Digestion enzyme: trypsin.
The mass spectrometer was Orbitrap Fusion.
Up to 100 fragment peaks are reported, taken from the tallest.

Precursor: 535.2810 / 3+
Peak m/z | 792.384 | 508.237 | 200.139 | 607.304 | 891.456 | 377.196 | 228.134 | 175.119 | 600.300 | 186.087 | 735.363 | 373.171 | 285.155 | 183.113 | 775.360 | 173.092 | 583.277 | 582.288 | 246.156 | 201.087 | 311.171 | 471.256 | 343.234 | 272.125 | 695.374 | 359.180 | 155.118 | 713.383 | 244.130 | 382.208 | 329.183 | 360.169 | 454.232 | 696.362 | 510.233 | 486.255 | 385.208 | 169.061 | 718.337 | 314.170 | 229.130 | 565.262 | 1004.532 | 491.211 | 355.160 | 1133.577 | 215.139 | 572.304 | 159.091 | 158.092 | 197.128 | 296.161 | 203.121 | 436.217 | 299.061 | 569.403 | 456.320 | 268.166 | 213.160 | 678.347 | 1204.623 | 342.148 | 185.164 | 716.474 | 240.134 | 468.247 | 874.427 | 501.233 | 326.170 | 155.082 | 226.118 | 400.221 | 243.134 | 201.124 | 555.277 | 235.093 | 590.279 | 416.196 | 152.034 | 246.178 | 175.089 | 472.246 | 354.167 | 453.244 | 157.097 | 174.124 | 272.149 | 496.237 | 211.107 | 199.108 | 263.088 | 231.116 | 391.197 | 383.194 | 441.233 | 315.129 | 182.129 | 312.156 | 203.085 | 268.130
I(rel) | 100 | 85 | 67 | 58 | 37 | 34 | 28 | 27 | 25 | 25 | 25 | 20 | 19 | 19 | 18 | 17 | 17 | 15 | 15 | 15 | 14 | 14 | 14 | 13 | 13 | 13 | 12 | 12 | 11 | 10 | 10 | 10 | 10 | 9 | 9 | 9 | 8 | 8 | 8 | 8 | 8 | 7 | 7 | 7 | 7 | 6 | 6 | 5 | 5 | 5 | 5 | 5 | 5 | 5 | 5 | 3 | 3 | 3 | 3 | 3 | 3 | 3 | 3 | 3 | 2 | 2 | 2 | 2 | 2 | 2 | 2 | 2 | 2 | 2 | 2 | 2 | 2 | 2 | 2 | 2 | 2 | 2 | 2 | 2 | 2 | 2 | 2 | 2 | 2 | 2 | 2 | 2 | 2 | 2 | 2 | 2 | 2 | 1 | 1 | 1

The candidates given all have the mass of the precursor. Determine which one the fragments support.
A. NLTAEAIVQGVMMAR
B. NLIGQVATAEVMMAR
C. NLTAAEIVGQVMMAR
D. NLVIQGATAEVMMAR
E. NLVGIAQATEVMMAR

Answer: C

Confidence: very strong
Peak annotations: y7 = 792.38 | y4 = 508.24 | a2 = 200.14 | y5 = 607.30 | y8 = 891.46 | y3 = 377.20 | b2 = 228.13 | y1 = 175.12 | b6 = 600.30 | internal-GQ = 186.09 | y6 = 735.36 | internal-TAAE = 373.17 | internal-VGQ = 285.16 | y7-NH3 = 775.36 | internal-TA = 173.09 | b6-NH3 = 583.28 | b6-H2O = 582.29 | y2 = 246.16 | internal-AE = 201.09 | b3-H2O = 311.17 | b5 = 471.26 | internal-AAE = 272.13 | b7-H2O = 695.37 | b7 = 713.38 | internal-TAA = 244.13 | b4-H2O = 382.21 | b3 = 329.18 | y3-NH3 = 360.17 | b5-NH3 = 454.23 | b7-NH3 = 696.36 | internal-AAEI = 385.21 | y6-NH3 = 718.34 | internal-AEI = 314.17 | y2-NH3 = 229.13 | y9 = 1004.53 | y4-NH3 = 491.21 | y10 = 1133.58 | internal-LT = 215.14 | a6 = 572.30 | y1-NH3 = 158.09 | internal-LT-H2O = 197.13 | internal-AEI-H2O = 296.16 | internal-VM-CO = 203.12 | internal-IV = 213.16 | y11 = 1204.62 | internal-IV-CO = 185.16 | y8-NH3 = 874.43 | internal-TA-H2O = 155.08 | internal-TAA-H2O = 226.12 | b4 = 400.22 | internal-EI = 243.13 | internal-MM-CO = 235.09 | y5-NH3 = 590.28 | internal-GQVM = 416.20 | internal-MA-CO = 175.09 | b5-H2O = 453.24 | internal-VG = 157.10 | b2-NH3 = 211.11 | internal-MM = 263.09 | internal-VM = 231.12 | b4-NH3 = 383.19 | b3-NH3 = 312.16 | internal-MA = 203.09